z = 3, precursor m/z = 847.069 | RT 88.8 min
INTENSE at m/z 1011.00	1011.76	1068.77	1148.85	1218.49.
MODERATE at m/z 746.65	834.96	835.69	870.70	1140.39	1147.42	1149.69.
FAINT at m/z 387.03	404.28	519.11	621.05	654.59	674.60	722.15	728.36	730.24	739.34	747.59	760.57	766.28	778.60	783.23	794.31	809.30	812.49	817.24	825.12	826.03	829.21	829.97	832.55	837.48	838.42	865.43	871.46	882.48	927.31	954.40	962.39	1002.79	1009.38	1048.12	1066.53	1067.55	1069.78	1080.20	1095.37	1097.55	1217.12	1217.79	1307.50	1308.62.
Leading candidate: NEC[Carbamidomethyl]DPALALLSDYVLHNSNTMR[Label:13C(6)] (near certain)
Modified residues: carbamidomethylation on C3 and a heavy SILAC label on R22
Molecular formula: C100[13C]6H169N31O37S2
Matched intensity: 56%
Bond coverage: 10 of 21
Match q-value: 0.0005
Protein: 26S proteasome non-ATPase regulatory subunit 2 (Psmd2, Q8VDM4)
Protein positions: 457-478
Peak annotations:
y10++ 621.05
y12++ 722.15
y13++ 778.60
y14++ 834.96
y15++ 870.70
y16++ 927.31
y18++ 1011.00
y18+++ 674.60
y19++ 1068.77
y20++ 1148.85
y20+++ 766.28
y21+++ 809.30
b3+ 404.28

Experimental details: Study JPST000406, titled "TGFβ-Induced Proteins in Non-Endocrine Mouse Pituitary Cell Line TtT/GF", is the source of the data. Derived from Mus musculus. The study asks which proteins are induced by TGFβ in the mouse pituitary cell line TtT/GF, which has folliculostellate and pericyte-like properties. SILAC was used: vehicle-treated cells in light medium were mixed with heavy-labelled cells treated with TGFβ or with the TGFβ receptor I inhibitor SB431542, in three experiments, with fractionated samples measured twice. TtT/GF cells SILAC-labelled (light Arg/Lys vs 13C6 Arg/Lys); vehicle (light) mixed with TGFβ or SB431542 (heavy) samples; proteins fractionated into about 24 fractions; LC-MS/MS on LTQ Orbitrap. The sample: strain: TtT/GF; material: cultured cells; silac mix: vehicle (light) and TGFβ (heavy); fraction: fraction 3. Cleaved with trypsin. Mass spectrometer: LTQ Orbitrap. Expect fragment mass errors of up to 0.5 m/z.